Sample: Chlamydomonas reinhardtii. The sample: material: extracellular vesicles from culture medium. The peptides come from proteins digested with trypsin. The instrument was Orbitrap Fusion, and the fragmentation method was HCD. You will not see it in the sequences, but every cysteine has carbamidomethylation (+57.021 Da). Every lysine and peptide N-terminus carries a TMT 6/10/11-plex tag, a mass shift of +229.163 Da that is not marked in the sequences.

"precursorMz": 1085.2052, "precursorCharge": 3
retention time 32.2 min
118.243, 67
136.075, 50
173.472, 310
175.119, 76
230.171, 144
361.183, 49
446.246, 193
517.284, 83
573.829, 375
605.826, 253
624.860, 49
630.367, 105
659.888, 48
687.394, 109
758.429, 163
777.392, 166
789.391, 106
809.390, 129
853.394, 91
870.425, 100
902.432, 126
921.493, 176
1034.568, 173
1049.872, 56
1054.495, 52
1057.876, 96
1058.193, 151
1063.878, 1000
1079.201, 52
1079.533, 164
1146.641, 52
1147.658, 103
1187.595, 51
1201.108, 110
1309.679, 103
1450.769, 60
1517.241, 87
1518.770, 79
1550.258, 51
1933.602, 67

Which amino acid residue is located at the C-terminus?
It is arginine (R).

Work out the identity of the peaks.
136.075: Imm-Y, 175.119: y1, 230.171: intact tag, 361.183: y3, 446.246: b2, 517.284: b3, 573.829: y8-CH4SO^2, 605.826: y8^2, 630.367: b4, 687.394: b5, 758.429: b6, 777.392: y11-CH4SO^2, 789.391: y7-CH4SO, 809.390: y11^2, 853.394: y7, 870.425: y13-CH4SO^2, 902.432: y13^2, 921.493: b7, 1034.568: b8, 1063.878: p-CH4SO^3, 1079.201: p-H2O^3, 1079.533: p-NH3^3, 1147.658: b9, 1201.108: b18^2, 1450.769: b12

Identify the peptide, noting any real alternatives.
TDALGAYLLTSDADEYDKPFM[Oxidation]TGER (secure, 99%)

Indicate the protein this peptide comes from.
isocitrate lyase (CHLRE_06g282800v5, A8J244), residues 216 to 240 (not unique: other genes encoding it, 1).